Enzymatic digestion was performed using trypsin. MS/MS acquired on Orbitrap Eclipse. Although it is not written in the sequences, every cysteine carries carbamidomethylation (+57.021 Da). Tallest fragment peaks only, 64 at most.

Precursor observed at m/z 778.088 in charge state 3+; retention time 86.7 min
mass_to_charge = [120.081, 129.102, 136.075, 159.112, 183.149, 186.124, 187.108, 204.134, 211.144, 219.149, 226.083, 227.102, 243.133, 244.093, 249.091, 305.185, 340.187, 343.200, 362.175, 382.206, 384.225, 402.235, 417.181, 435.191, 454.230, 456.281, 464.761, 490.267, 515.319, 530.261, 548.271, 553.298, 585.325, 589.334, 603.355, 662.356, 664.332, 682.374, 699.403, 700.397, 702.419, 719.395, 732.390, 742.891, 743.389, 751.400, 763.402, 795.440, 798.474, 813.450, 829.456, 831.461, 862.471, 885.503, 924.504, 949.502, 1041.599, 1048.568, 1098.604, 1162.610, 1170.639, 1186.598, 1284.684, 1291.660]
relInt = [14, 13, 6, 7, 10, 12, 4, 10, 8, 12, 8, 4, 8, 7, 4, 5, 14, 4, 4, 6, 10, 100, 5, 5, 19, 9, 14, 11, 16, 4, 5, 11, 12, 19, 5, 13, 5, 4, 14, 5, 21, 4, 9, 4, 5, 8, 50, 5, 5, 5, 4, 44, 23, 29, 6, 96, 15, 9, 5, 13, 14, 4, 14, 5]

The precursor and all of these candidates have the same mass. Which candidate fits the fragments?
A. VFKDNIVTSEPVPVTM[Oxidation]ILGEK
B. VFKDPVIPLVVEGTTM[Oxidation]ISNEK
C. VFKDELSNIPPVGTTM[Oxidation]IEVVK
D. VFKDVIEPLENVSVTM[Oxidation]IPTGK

Pick D, VFKDVIEPLENVSVTM[Oxidation]IPTGK.

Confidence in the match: 0.99
Identified fragments:
204.134	y2
305.185	y3
402.235	y4
515.319	y5
662.356	y6
763.402	y7
382.206	y7(2+)
862.471	y8
949.502	y9
1048.568	y10
1162.610	y11
1291.660	y12
751.400	y14(2+)
490.267	b4
589.334	b5
702.419	b6
831.461	b7
464.761	b8(2+)
1041.599	b9
1170.639	b10
1284.684	b11
129.102	y1-H2O
186.124	y2-H2O
187.108	y2-NH3
384.225	y4-H2O
699.403	y7-CH4SO
798.474	y8-CH4SO
885.503	y9-CH4SO
742.891	y14-NH3(2+)
343.200	b6-NH3(2+)
813.450	b7-H2O
219.149	a2
183.149	PL-CO internal
211.144	PL internal
226.083	EN-H2O internal
227.102	EP internal
243.133	IE internal
244.093	EN internal
249.091	TM[Oxidation] internal
340.187	IEP internal
362.175	TM[Oxidation]I internal
435.191	SVTM[Oxidation] internal
454.230	PLEN internal
456.281	KDVI internal
553.298	PLENV internal
120.081	F immonium
743.389	y14-NH3(2+) M+1